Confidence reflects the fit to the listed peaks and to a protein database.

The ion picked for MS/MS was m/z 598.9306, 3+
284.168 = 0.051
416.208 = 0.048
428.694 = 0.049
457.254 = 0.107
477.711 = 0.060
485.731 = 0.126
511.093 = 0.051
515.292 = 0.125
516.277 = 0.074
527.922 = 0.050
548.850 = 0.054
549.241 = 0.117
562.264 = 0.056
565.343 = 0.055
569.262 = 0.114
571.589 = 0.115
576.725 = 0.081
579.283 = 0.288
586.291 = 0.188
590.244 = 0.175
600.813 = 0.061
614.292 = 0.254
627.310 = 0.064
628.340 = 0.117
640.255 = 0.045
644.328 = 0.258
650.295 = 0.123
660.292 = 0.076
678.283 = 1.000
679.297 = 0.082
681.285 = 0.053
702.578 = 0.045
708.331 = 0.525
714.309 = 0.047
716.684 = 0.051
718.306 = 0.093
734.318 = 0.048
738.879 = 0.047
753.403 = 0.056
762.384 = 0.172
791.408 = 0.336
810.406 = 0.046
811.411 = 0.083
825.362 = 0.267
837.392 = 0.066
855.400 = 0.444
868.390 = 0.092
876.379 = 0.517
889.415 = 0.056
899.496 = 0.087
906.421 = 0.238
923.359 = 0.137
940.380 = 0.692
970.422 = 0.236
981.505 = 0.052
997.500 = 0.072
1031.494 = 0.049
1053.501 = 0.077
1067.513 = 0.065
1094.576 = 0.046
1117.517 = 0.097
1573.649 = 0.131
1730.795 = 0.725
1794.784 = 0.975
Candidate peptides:
  RM[Oxidation]TGSEFDFEEM[Oxidation]KR | probable
Molecular formula: C74H115N21O27S2 | Calculated mass: 1793.7713 Da | Precursor error: -0.7 ppm | Matched intensity: 44% | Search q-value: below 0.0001 | Protein match: Rab GDP dissociation inhibitor beta (GDI2, P50395) | Protein's organism: Homo sapiens | Measured neutral mass: 1793.770 Da | Residues whose order the peaks leave open: R1-S5, E11-R14
Interpreted peaks: y4 = 579.283, y5 +E = 708.331, y6 +F = 855.400, y7 +D = 970.422, b5 = 549.241, b6 +E = 678.283, b7 +F = 825.362, b8 +D = 940.380, y4-64 = 515.292, y4-17 = 562.264, y6-18 = 837.392, y7-64 = 906.421, y8-64 = 1053.501, b8-64 = 876.379, b8-17 = 923.359

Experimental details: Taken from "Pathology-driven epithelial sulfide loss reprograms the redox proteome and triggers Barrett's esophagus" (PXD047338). The origin of the sample is Homo sapiens. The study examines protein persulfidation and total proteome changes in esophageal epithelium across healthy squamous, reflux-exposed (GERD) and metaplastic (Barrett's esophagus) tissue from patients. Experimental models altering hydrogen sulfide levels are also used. Recorded for this sample: material: esophageal biopsy. The peptides come from proteins digested with trypsin. Data were collected on timsTOF Pro 2.